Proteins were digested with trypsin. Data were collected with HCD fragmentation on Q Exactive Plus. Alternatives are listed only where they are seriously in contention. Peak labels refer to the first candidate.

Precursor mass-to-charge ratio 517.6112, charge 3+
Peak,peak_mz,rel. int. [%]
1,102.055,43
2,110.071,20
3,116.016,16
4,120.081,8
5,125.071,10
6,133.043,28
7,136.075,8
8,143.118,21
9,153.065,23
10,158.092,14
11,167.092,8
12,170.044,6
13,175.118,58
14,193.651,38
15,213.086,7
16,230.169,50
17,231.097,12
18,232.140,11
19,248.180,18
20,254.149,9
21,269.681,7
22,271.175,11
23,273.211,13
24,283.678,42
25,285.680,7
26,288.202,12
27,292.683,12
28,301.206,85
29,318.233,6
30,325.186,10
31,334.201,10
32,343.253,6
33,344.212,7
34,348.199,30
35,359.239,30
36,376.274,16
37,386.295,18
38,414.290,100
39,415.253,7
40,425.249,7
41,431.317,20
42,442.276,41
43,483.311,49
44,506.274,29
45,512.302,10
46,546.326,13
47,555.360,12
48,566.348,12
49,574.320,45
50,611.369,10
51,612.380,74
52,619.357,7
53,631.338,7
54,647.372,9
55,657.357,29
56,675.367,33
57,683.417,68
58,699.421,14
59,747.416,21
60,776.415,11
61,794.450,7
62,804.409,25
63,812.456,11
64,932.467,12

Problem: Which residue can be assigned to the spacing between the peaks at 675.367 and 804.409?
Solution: Observed 129.042, residue mass 129.043, matched to glutamate (E).

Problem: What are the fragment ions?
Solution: y1 +R (175.118); y2 +L (288.202); y3 +A (359.239); y4 +M[Oxidation] (506.274); y5 +L (619.357); y7 +AG (747.416); b1 +[TMT6plex]-A (301.206); b2 +I (414.290); b3 +C[Carbamidomethyl] (574.320); b4 +T (675.367); b5 +E (804.409); b7 +AG (932.467); y1-NH3 (158.092); y2-NH3 (271.175); y4-CH4SO (442.276); y5-CH4SO (555.360); y6-CH4SO (612.380); y7-CH4SO (683.417); y8-CH4SO (812.456); b4-H2O (657.357); a1 (273.211); a2 (386.295); a3 (546.326); a4 (647.372); a5 (776.415); E immonium (102.055); C(cam) immonium (133.043); tag ion (230.169)

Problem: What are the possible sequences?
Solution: [TMT6plex]-AIC[Carbamidomethyl]TEAGLM[Oxidation]ALR, probability 99%

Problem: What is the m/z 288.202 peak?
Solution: The signal at m/z 288.202 is annotated y2: the last 2 residues (LR), charge 1+.

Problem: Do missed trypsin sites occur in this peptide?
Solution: Count: 0.

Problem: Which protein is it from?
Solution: 26S proteasome regulatory subunit 4 (Psmc1, P62192), residues 397 to 408.

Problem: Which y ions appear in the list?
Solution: y1, y2, y3, y4, y5 and y7.